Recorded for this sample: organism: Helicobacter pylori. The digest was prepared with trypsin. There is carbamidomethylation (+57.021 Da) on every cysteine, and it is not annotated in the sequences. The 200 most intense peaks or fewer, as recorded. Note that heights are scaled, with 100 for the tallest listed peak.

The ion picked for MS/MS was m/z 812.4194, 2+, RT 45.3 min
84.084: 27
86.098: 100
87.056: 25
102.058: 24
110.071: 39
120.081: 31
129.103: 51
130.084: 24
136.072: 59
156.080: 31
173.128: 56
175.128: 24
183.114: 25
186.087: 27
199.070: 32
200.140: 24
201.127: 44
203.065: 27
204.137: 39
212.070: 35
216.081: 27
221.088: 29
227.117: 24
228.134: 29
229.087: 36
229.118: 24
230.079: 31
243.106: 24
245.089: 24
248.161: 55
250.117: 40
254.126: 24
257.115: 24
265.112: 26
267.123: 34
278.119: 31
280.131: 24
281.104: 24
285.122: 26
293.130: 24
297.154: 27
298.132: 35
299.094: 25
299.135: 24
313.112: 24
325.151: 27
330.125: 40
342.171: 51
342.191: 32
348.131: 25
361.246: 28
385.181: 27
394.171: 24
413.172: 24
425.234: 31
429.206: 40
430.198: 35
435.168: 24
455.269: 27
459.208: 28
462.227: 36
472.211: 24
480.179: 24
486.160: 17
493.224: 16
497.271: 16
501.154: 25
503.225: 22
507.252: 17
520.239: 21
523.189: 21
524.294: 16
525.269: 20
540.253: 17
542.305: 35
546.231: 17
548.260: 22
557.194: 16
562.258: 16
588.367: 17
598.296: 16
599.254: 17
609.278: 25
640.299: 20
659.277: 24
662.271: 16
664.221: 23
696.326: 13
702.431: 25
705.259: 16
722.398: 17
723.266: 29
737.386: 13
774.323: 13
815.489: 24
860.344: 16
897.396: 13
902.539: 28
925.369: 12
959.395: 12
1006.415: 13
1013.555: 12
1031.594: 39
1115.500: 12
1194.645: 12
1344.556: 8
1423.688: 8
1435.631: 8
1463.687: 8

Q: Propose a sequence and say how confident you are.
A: {"LSDNYESLNNLLTK": 0.99}

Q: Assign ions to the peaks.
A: 84.084 imm(K-NH3), 86.098 imm(L/I), 87.056 imm(N), 102.058 imm(E), 129.103 y1-H2O, 130.084 y1-NH3, 173.128 a2, 183.114 b2-H2O, 201.127 b2, 248.161 y2, 298.132 b3-H2O, 361.246 y3, 413.172 b4-NH3, 430.198 b4, 455.269 int. LNNL, 480.179 int. SDNY, 588.367 y5, 702.431 y6, 705.259 b6-NH3, 815.489 y7, 902.539 y8, 1013.555 y9-H2O, 1031.594 y9, 1194.645 y10, 1423.688 y12

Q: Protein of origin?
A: Adhesin-binding fucosylated histo-blood group antigen (babB, Q7WV86, Helicobacter pylori), residues 49 to 62; it is shared, with other genes numbering 1.

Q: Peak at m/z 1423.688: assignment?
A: m/z 1423.688 is y12: the last 12 residues (DNYESLNNLLTK), charge 1+.

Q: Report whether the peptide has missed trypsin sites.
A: There are none.

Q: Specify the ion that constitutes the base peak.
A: The signal at m/z 86.098 corresponds to imm(L/I), namely the immonium ion of leucine or isoleucine.